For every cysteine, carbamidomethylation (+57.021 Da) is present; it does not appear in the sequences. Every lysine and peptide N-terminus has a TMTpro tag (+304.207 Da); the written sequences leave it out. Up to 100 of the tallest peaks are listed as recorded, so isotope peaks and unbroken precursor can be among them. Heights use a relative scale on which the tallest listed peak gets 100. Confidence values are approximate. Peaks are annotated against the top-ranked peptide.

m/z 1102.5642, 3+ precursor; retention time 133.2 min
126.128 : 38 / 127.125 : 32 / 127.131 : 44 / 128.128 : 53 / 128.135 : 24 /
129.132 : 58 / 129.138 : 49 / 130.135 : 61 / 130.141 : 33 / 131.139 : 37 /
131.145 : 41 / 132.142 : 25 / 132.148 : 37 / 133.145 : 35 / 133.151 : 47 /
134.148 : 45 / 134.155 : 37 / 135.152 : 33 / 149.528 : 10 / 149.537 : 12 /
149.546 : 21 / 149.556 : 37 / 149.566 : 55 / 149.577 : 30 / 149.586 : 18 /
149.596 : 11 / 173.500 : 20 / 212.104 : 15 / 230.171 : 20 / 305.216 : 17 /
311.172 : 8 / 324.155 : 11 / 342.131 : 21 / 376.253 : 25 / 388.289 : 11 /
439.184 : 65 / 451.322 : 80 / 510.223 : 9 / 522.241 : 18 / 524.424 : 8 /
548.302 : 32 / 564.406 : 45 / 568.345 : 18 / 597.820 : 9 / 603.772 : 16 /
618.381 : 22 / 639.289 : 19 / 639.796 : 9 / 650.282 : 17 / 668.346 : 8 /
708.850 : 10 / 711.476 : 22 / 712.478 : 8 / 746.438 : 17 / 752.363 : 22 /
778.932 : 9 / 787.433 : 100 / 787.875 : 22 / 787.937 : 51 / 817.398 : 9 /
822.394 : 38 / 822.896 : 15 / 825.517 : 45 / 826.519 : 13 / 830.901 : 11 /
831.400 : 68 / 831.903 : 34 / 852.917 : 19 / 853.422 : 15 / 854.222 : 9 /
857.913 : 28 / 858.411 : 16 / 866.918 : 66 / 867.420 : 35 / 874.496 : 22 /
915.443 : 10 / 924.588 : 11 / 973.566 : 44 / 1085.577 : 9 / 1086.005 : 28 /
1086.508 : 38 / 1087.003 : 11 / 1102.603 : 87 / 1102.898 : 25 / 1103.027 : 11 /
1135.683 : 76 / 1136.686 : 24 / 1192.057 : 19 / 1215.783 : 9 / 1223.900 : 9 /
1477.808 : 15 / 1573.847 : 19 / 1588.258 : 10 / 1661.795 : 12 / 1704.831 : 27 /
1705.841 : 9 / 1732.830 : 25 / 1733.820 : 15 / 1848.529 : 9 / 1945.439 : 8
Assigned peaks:
m/z 451.32: y1
m/z 564.41: y2
m/z 711.48: y3
m/z 825.52: y4
m/z 924.59: y5
m/z 1135.68: y7
m/z 568.35: y7²⁺
m/z 1573.85: y11
m/z 787.43: y11²⁺
m/z 376.25: b1
m/z 548.30: b3
m/z 708.85: b11²⁺
m/z 752.36: b12²⁺
m/z 1661.80: b14
m/z 831.40: b14²⁺
m/z 1732.83: b15
m/z 866.92: b15²⁺
m/z 915.44: b16²⁺
m/z 1086.01: b19²⁺
m/z 822.39: b14-H2O²⁺
m/z 857.91: b15-H2O²⁺
m/z 1704.83: a15
m/z 212.10: int(PN)
m/z 311.17: int(PNV)
m/z 324.16: int(PPE)
m/z 342.13: int(PED)
m/z 439.18: int(PPED)
m/z 650.28: int(PPEDPN)
m/z 305.22: tag ion
m/z 126.13: reporter
m/z 127.13: reporter
m/z 127.13: reporter
m/z 128.13: reporter
m/z 128.14: reporter
m/z 129.13: reporter
m/z 129.14: reporter
m/z 130.14: reporter
m/z 130.14: reporter
m/z 131.14: reporter
m/z 131.15: reporter
m/z 132.14: reporter
m/z 132.15: reporter
m/z 133.15: reporter
m/z 133.15: reporter
m/z 134.15: reporter
m/z 134.16: reporter
m/z 135.15: reporter
m/z 712.48: y3 13C
m/z 787.94: y11²⁺ 13C
m/z 822.90: b14-H2O²⁺ 13C
m/z 826.52: y4 13C
m/z 831.90: b14²⁺ 13C
m/z 858.41: b15-H2O²⁺ 13C
m/z 867.42: b15²⁺ 13C
m/z 1086.51: b19²⁺ 13C
m/z 1087.00: b19²⁺ 13C2
m/z 1136.69: y7 13C
m/z 1705.84: a15 13C
m/z 1733.82: b15 13C
Top candidate: AGDGRPCPTAESASAPPEDPNVNFLK (very strong)
Calculated mass: 3304.6643 Da
Intensity explained: 72%

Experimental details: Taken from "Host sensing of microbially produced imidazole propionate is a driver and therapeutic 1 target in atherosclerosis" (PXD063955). The sample was prepared from Mus musculus. Digestion protease: trypsin. Instrument used: Orbitrap Fusion. Fragmentation used: HCD.